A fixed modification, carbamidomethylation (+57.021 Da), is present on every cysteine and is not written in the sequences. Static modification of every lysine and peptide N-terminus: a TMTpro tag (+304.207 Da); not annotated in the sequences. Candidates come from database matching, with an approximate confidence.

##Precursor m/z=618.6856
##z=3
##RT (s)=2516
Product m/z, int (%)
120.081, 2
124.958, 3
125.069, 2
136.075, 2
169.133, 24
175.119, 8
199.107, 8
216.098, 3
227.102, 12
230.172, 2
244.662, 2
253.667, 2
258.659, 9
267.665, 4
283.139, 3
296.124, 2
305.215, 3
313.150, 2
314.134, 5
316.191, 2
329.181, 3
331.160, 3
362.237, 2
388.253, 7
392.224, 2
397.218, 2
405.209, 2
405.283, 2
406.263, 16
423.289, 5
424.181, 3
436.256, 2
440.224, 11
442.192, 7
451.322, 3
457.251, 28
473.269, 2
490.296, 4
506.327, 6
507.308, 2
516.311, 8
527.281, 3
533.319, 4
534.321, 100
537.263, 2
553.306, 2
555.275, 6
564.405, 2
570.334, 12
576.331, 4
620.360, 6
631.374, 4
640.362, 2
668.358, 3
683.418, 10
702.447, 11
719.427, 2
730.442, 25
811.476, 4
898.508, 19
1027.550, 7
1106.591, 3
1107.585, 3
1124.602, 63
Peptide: TQPVPESQLLPGQR
Conf.: very strong
Mods: only the fixed ones
Monoisotopic mass: 1853.0332 Da
Precursor mass error: +1.0 ppm
Bonds covered: 11 of 13
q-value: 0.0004
Protein's organism: Homo sapiens
Measured neutral mass: 1853.035 Da
Order not fixed by the main ion series: P11-Q13
Peak assignments:
m/z 175.12: y1+
m/z 199.11: int(PE-CO)
m/z 216.10: int(SQ)
m/z 227.10: int(PE)
m/z 283.14: int(PGQ)
m/z 296.12: int(PES-H2O)
m/z 305.22: whole tag
m/z 314.13: int(PES)
m/z 329.18: int(SQL)
m/z 406.26: b1+
m/z 440.22: y4-NH3+
m/z 442.19: int(PESQ)
m/z 457.25: y4+
m/z 506.33: a2+
m/z 516.31: b2-H2O+
m/z 534.32: b2+
m/z 553.31: y5-NH3+
m/z 555.28: int(PESQL)
m/z 570.33: y5+
m/z 631.37: b3+
m/z 668.36: int(PESQLL)
m/z 683.42: y6+
m/z 702.45: a4+
m/z 730.44: b4+
m/z 811.48: y7+
m/z 898.51: y8+
m/z 1027.55: y9+
m/z 1106.59: y10-H2O+
m/z 1107.59: y10-NH3+
m/z 1124.60: y10+

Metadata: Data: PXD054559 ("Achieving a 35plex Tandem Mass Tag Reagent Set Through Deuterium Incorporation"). Sample: Homo sapiens. The sample: material: cells. The protease used was trypsin. Tandem mass spectra were obtained by HCD.